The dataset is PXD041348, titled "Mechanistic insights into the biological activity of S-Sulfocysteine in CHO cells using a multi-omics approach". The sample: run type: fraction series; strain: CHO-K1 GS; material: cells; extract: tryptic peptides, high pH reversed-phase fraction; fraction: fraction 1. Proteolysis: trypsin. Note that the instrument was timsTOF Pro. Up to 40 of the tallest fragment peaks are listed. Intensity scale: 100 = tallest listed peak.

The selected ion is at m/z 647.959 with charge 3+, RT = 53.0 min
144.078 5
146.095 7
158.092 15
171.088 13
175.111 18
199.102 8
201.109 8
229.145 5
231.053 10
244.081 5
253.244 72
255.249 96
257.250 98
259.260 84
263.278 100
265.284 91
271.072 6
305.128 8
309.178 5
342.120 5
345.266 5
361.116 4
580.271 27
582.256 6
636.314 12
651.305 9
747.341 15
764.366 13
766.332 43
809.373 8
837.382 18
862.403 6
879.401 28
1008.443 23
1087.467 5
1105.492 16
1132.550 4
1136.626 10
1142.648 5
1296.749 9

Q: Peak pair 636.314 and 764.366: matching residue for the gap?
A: Between the peaks lies a gap of 128.052, matching glutamine (Q), for which the residue mass is 128.059.

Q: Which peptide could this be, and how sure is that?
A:
* (+304.21)-C(+57.02)DADAPEDQC(+57.02)TVTR - 0.99

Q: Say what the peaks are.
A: 766.332: b4, 879.401: y7, 580.271: b2, 1008.443: y8, 837.382: b5, 1105.492: y9, 158.092: y1-NH3, 747.341: y6-NH3, 764.366: y6, 636.314: y5, 651.305: b3, 809.373: a5, 1087.467: y9-H2O